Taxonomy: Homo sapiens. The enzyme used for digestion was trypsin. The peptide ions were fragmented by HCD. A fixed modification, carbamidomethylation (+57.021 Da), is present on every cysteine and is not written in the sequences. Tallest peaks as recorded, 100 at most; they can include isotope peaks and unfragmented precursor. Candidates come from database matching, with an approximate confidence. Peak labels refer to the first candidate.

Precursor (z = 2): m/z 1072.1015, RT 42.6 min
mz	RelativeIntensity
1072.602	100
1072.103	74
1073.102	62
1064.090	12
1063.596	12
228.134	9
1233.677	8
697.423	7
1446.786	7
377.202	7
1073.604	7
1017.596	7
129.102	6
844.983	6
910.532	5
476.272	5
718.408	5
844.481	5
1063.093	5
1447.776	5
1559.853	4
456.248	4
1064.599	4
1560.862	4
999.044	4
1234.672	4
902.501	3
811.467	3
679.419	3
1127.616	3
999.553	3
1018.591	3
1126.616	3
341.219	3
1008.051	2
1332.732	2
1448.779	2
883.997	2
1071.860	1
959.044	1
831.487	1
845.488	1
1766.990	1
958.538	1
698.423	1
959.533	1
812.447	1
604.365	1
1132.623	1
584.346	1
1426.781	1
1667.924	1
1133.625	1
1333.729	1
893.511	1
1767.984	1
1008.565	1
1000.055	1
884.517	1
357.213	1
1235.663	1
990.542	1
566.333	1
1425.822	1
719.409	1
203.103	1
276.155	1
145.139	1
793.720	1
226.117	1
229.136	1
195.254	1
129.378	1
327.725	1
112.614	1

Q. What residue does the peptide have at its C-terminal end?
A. Lysine, K.

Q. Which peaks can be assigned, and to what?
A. [(129.102, "y1-18"), (228.134, "b2"), (229.136, "b2 isotope"), (276.155, "y2"), (341.219, "b3"), (357.213, "internal-LDK"), (377.202, "y3"), (456.248, "b4"), (476.272, "y4"), (566.333, "b5-18"), (584.346, "b5"), (604.365, "y5"), (679.419, "b6-18"), (697.423, "b6"), (698.423, "b6 isotope"), (718.408, "y6"), (719.409, "y6 isotope"), (811.467, "b7"), (831.487, "y7"), (844.481, "y15^2"), (844.983, "y15^2 isotope"), (845.488, "y15^2 2nd isotope"), (883.997, "b16^2"), (893.511, "b8-17"), (910.532, "b8"), (958.538, "y17^2"), (959.044, "y17^2 isotope"), (990.542, "b18-17^2"), (999.044, "b18^2"), (999.553, "b18^2 isotope"), (1000.055, "b18^2 2nd isotope"), (1017.596, "y9"), (1018.591, "y9 isotope"), (1063.093, "parent-18^2"), (1063.596, "parent-17^2"), (1064.090, "parent-17^2 isotope"), (1064.599, "parent-17^2 2nd isotope"), (1072.103, "parent^2"), (1072.602, "parent^2 isotope"), (1073.102, "parent^2 2nd isotope"), (1073.604, "parent^2 3rd isotope"), (1126.616, "b10"), (1127.616, "b10 isotope"), (1132.623, "y10"), (1133.625, "y10 isotope"), (1233.677, "y11"), (1234.672, "y11 isotope"), (1332.732, "y12"), (1333.729, "y12 isotope"), (1425.822, "b13"), (1446.786, "y13"), (1559.853, "y14"), (1560.862, "y14 isotope"), (1667.924, "b15"), (1766.990, "b16"), (1767.984, "b16 isotope")]

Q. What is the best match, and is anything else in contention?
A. INLDKLNVTDSVINKVTEK (confident, 99%)

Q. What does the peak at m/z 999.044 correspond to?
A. The signal at m/z 999.044 corresponds to b18^2, namely the first 18 residues (INLDKLNVTDSVINKVTE), charge 2+.

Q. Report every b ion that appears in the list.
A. b2, b3, b4, b5, b6, b7, b8, b10, b13, b15, b16 and b18.

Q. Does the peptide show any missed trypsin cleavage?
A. 2 left uncut: after K5 and K15.